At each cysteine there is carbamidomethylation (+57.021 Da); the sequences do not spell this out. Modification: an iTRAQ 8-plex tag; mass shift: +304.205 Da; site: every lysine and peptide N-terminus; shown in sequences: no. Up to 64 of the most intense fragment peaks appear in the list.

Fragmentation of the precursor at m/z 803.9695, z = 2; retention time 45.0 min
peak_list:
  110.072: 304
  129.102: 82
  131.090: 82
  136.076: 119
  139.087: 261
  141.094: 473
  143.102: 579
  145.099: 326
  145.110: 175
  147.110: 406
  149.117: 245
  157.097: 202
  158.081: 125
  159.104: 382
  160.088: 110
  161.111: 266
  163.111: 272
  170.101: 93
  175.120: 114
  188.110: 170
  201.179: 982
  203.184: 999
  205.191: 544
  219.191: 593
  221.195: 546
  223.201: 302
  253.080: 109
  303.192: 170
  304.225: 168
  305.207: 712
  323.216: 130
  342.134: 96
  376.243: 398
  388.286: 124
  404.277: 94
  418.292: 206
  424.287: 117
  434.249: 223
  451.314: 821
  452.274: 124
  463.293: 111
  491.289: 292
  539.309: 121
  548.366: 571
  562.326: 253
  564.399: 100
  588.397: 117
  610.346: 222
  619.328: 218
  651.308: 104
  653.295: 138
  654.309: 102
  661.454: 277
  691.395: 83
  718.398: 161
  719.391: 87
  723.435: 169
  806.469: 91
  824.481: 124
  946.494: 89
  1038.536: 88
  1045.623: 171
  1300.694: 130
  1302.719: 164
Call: WAPESAPLK
Posterior probability: 0.60
What each peak is:
451.314 → y1
463.293 → a1
491.289 → b1
562.326 → b2
564.399 → y2
661.454 → y3
946.494 → b6
1045.623 → y7

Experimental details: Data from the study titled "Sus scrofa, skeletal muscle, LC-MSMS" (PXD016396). Sampled organism(s): Sus scrofa domesticus. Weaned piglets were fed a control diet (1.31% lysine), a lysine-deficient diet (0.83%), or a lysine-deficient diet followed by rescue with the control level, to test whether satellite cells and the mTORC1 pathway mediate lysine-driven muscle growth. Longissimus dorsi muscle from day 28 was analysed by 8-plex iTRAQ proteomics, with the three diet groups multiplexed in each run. The sample: run type: fraction series; strain: Duroc x Landrace x Large White crossbred; material: longissimus dorsi skeletal muscle; multiplexed diets: control (1.31% lysine), lysine deficiency (0.83% lysine), lysine rescue, pooled reference; fraction: 14. The protease here was trypsin. MS instrument: Orbitrap Fusion | fragmentation: HCD.